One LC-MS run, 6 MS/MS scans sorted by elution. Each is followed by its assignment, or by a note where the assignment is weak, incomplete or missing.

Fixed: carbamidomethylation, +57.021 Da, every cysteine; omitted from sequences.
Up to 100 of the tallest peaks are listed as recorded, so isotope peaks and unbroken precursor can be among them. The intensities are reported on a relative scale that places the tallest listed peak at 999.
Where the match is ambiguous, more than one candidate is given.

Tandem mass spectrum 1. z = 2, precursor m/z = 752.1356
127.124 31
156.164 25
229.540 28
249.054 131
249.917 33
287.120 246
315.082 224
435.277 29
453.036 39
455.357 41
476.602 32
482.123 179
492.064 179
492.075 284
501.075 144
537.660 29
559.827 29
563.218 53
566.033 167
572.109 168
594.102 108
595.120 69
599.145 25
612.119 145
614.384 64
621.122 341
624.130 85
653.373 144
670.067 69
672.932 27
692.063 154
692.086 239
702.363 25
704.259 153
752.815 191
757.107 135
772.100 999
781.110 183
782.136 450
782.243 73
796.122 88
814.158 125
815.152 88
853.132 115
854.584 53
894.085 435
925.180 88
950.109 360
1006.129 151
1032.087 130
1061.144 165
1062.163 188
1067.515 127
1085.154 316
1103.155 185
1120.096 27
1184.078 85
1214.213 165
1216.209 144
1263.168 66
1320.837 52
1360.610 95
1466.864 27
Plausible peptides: unknown

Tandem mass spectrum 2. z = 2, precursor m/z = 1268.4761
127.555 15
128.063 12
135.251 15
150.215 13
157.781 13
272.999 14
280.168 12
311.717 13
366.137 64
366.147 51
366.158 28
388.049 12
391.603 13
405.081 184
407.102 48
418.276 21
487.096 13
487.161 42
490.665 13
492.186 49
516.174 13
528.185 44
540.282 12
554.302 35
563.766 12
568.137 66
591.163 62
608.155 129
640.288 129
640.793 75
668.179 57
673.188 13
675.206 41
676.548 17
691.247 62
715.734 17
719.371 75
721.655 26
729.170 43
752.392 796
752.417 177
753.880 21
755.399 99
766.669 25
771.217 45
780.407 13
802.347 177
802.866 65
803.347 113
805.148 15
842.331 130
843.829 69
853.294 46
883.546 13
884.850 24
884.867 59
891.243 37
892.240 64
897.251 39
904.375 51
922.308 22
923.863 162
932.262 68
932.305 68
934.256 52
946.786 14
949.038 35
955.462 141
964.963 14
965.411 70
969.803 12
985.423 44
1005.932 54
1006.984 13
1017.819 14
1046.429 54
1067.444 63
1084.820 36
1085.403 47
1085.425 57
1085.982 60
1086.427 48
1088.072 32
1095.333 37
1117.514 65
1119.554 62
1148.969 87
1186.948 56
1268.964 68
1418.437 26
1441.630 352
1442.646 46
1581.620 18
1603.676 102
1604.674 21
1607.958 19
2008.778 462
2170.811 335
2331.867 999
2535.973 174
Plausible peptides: unassigned

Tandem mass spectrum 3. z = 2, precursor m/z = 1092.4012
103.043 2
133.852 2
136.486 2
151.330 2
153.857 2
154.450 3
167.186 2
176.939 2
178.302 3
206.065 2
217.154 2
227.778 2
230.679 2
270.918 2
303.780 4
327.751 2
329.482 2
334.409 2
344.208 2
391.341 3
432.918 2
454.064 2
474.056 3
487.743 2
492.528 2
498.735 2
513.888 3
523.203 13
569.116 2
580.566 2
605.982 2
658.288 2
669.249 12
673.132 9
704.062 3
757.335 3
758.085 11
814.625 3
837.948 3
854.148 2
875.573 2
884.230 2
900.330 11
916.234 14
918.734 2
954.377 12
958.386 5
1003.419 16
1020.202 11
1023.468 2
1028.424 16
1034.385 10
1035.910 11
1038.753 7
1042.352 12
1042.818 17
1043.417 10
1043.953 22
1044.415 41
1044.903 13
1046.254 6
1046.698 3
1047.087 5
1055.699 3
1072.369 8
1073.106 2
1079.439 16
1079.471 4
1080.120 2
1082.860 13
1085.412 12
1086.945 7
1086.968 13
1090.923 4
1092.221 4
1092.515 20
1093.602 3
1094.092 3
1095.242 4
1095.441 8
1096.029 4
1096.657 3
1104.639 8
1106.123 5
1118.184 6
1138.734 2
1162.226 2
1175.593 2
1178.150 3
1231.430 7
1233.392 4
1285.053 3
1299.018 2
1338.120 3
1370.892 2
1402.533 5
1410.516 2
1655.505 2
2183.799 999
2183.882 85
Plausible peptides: none found

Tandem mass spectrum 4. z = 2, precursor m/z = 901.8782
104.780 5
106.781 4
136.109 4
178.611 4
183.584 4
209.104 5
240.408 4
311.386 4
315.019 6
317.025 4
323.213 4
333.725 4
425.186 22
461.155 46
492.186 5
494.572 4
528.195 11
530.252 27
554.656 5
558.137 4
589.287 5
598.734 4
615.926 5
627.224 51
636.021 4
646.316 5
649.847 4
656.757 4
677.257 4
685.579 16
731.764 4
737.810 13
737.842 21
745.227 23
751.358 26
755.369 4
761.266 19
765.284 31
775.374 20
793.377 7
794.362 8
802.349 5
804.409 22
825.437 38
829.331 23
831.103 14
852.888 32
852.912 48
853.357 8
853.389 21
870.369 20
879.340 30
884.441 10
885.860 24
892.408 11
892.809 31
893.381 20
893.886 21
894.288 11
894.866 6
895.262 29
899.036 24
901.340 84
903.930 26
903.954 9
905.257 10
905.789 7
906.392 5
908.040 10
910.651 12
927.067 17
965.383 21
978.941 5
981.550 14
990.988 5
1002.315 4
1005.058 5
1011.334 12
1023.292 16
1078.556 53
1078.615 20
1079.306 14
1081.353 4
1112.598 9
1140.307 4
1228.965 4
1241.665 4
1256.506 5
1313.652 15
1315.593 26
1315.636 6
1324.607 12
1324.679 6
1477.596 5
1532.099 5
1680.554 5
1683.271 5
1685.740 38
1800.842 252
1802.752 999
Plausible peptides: none found

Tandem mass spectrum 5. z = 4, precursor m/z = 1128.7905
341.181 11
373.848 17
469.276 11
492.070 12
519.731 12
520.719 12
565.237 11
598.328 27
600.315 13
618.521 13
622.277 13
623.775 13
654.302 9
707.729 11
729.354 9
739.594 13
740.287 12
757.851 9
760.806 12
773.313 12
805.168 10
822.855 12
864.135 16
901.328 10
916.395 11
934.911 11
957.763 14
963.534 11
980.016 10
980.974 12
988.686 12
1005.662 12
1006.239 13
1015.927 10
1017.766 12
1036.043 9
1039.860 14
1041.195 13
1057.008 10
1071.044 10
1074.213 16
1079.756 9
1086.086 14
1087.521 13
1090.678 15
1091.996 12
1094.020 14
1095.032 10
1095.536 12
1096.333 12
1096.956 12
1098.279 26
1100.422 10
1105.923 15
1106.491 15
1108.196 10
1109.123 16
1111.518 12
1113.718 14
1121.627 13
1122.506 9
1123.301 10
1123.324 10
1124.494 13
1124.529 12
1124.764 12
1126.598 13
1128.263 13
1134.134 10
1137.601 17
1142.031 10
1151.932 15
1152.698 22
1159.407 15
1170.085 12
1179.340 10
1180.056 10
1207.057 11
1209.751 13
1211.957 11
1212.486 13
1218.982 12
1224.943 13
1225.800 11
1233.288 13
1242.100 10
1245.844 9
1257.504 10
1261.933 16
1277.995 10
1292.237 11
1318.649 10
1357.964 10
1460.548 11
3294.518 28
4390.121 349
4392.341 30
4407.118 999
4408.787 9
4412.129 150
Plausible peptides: not identified

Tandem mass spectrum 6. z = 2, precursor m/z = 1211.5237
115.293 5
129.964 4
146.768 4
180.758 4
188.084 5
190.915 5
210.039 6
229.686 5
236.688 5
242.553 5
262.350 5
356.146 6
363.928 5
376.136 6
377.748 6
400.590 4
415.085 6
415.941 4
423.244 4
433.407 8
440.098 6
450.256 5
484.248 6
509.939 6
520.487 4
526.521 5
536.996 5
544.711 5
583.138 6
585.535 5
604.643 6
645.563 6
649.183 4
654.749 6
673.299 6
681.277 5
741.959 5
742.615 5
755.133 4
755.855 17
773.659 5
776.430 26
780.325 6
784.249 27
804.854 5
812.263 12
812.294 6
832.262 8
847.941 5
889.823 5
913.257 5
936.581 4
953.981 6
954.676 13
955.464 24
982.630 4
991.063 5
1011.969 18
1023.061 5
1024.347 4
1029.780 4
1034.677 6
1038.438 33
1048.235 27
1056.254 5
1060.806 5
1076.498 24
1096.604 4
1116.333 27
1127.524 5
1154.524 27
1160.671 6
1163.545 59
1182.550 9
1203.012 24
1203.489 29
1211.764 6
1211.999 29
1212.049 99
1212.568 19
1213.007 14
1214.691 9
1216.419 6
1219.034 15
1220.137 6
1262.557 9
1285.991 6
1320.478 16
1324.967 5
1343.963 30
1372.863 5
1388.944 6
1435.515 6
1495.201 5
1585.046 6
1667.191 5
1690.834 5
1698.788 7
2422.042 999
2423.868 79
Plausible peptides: unknown

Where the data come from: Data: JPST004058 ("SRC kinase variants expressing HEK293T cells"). The analysed material came from Homo sapiens. Sample details: strain: HEK293T; material: cell lysate; extract: TiO2 phosphopeptide enrichment. enzyme=trypsin.